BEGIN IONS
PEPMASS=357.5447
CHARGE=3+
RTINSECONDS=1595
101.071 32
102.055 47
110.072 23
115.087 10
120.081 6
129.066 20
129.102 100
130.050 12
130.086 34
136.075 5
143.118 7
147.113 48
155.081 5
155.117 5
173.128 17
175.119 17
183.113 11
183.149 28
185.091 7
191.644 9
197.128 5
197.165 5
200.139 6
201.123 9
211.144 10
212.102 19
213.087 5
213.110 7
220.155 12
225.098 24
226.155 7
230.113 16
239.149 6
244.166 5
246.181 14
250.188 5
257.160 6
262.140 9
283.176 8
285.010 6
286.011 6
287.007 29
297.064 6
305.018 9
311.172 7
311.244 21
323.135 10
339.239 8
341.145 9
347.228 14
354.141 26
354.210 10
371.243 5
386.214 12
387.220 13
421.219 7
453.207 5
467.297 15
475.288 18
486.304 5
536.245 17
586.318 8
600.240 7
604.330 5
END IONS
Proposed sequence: GAKPIEGATVK
Estimated confidence: 99%
Close rivals: none found
Modified residues: none
Formula: C47H83N13O15
Precursor error: -0.8 ppm
Bonds covered: 8 of 10
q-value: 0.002
Precursor neutral mass: 1069.612 Da
Termini: one end was not made by the enzyme
Stretches of unproven order: G1-A2, G7-A8
Peak labels:
* 147.113 = y1
* 246.181 = y2
* 347.228 = y3
* 475.288 = y5
* 604.330 = y6
* 129.066 = b2
* 257.160 = b3
* 354.210 = b4
* 467.297 = b5
* 129.102 = y1-H2O
* 130.086 = y1-NH3
* 201.123 = y4-NH3^2
* 586.318 = y6-H2O
* 239.149 = b3-H2O
* 120.081 = b3-H2O^2
* 101.071 = a2
* 212.102 = int(GAT-H2O)
* 230.113 = int(GAT)
* 339.239 = int(KPI)
* 102.055 = imm E

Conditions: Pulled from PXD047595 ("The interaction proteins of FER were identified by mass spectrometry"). The material is from Arabidopsis thaliana. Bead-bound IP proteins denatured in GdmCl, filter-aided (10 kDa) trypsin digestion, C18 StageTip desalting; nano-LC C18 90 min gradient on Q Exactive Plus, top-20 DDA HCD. Conditions of this sample: genotype: FER-GFP transgenic; treatment: FER-GFP pull-down. For digestion, trypsin was used. Instrument used: Q Exactive Plus. Fragmentation used: HCD.